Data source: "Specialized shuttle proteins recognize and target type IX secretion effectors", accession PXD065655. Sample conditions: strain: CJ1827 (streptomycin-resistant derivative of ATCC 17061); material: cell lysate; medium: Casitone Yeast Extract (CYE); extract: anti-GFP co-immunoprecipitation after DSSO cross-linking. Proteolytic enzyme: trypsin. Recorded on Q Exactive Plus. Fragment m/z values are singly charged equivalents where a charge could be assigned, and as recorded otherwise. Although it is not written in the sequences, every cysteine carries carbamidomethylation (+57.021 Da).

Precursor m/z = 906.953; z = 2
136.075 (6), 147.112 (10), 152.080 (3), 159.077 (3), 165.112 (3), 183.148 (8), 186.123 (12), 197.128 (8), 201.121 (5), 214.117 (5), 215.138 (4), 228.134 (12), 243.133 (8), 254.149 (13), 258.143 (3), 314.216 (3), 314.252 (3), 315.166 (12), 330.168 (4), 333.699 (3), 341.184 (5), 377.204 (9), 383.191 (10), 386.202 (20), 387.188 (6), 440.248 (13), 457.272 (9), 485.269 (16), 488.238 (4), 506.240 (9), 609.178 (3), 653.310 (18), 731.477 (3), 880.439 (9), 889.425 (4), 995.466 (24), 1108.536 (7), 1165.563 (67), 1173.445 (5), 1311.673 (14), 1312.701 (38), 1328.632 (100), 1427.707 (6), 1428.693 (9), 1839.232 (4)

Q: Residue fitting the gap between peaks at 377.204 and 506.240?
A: Here the gap is 129.036, a match for glutamate (E) with its residue mass of 129.043.

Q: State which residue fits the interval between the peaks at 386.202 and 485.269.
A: The observed gap, 99.067, agrees with the residue mass of valine (V), 99.068.

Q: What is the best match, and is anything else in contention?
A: ASLNVYGLDNLFETEK
Probability correct: 99%
Also possible: none found

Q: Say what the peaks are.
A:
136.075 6 imm Y
147.112 10 y1
152.080 3 ?
159.077 3 b2
165.112 3 ?
183.148 8 ?
186.123 12 int NV-CO
197.128 8 ?
201.121 5 int SL
214.117 5 int NV
215.138 4 ?
228.134 12 int LN
243.133 8 ?
254.149 13 b3-H2O
258.143 3 y2-H2O
314.216 3 ?
314.252 3 ?
315.166 12 int SLN
330.168 4 ?
333.699 3 ?
341.184 5 ?
377.204 9 y3
383.191 10 ?
386.202 20 b4
387.188 6 ?
440.248 13 ?
457.272 9 a5
485.269 16 b5
488.238 4 y4-H2O
506.240 9 y4
609.178 3 ?
653.310 18 y5
731.477 3 ?
880.439 9 y7
889.425 4 ?
995.466 24 y8
1108.536 7 y9
1165.563 67 y10
1173.445 5 ?
1311.673 14 ?
1312.701 38 ?
1328.632 100 y11
1427.707 6 y12
1428.693 9 ?
1839.232 4 ?

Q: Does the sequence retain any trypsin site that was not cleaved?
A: No.

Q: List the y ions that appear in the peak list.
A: y1, y3, y4, y5, y7, y8, y9, y10, y11 and y12.

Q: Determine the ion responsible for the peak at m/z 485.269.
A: m/z 485.269 represents b5, namely the first 5 residues (ASLNV), charge 1+.

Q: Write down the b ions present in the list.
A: b2, b4 and b5.